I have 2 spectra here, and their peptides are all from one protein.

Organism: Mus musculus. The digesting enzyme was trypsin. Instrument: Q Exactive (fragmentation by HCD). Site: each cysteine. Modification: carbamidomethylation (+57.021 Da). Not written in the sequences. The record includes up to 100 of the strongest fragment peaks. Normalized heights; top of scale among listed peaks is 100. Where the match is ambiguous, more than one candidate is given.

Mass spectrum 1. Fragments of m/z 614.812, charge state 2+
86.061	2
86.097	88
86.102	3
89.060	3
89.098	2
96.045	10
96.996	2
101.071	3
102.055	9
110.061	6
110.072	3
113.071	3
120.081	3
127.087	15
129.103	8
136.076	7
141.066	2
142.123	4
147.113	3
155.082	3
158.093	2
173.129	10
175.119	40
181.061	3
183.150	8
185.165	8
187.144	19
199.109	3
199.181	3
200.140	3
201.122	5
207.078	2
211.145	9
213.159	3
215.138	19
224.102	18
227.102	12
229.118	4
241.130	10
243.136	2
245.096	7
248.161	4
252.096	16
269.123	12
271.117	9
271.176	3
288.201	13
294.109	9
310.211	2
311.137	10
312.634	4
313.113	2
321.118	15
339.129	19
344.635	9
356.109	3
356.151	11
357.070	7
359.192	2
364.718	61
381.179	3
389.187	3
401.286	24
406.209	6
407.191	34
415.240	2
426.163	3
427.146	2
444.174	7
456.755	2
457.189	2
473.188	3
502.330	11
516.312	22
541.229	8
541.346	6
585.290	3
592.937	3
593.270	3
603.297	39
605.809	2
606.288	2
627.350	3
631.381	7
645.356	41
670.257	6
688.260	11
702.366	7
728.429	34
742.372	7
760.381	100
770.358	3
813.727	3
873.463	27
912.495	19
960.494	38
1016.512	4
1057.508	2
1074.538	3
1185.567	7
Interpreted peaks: immonium L/I (86.10), immonium Q (101.07), immonium E (102.06), a1 (127.09), b1 (155.08), y1-NH3 (158.09), SL-CO internal (173.13), y1 (175.12), SL internal (201.12), LD internal (229.12), a2 (241.13), b2-NH3 (252.10), b2 (269.12), y2-NH3 (271.18), y2 (288.20), b3-NH3 (339.13), b3 (356.15), y3 (401.29), LDED internal (473.19), y4 (516.31), precursor-H2O++ (605.81), precursor-NH3++ (606.29), y5-H2O (627.35), y5 (645.36), y6-H2O (742.37), y6 (760.38), y7 (873.46), y8 (960.49), y9-NH3 (1057.51), y9 (1074.54)
Candidate sequences:
1. (+26)-QNSLDEDLIR [highly likely]

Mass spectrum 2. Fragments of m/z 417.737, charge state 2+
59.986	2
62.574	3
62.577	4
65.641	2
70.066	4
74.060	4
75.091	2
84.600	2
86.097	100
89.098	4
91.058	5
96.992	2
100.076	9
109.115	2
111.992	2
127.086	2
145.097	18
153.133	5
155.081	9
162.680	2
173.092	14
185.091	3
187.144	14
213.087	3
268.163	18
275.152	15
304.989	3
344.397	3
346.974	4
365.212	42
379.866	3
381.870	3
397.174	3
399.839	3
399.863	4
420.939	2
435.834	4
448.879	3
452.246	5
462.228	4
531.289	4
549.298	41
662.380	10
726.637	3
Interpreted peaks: immonium P (70.07), immonium T (74.06), immonium L/I (86.10), a2 (145.10), y1 (153.13), b2-H2O (155.08), b2 (173.09), PS internal (185.09), PD internal (213.09), y2 (268.16), y5++ (275.15), y3 (365.21), PSPD internal (397.17), y4 (452.25), y5-H2O (531.29), y5 (549.30), y6 (662.38)
Candidate sequences:
1. ATLPSPDK(+6) [almost certain]

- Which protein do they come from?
  Ubiquitin-like modifier-activating enzyme 1 (Uba1, Q02053).

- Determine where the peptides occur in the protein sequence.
  QNSLDEDLIR (375-384), ATLPSPDK (831-838).

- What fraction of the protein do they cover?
  2% (18 of 1058 residues).